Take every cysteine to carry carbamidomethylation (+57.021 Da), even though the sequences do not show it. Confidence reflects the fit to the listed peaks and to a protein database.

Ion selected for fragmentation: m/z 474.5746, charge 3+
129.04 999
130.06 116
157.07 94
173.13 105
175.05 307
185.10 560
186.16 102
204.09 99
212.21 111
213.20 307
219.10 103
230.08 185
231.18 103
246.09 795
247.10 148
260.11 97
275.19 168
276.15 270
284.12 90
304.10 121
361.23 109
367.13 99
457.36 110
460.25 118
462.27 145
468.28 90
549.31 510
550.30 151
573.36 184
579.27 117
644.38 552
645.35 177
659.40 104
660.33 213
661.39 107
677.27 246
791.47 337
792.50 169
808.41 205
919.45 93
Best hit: VLATTQMQSTDAR (prob. 0.99)
Mods: none; Elemental formula: C57H100N18O22S; Theoretical neutral mass: 1420.6980 Da; Share of listed intensity explained: 47%; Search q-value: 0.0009; Residues whose order the peaks leave open: V1-L2, T4-Q6
Labelled peaks: y1 (175.05), a2 (185.10), b2 (213.20), y2 (246.09), y5++ (275.19), b3 (284.12), y3 (361.23), y4 (462.27), b5-H2O (468.28), y5 (549.31), y5 13C (550.30), y6-NH3 (660.33), y6-NH3 13C (661.39), y6 (677.27), y7 (808.41), y8-NH3 (919.45)

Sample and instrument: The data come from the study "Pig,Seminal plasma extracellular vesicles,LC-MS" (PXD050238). The analysed material came from Sus scrofa domesticus. Extracellular vesicles isolated from seminal plasma by differential ultracentrifugation and 0.22 µm filtration; lysed in 8 M urea, reduced, alkylated, trypsin-digested by FASP; C18 nano-LC with 12-step separation on Orbitrap Fusion, data-dependent MS/MS. Sample details: strain: Yorkshire; material: seminal plasma extracellular vesicles; extract: ultracentrifugation-isolated vesicles, urea lysis, FASP trypsin digest. Digestion enzyme: trypsin. Note that the data were acquired on Orbitrap Fusion with HCD fragmentation. The fragment scans are low resolution (about ±0.5 m/z).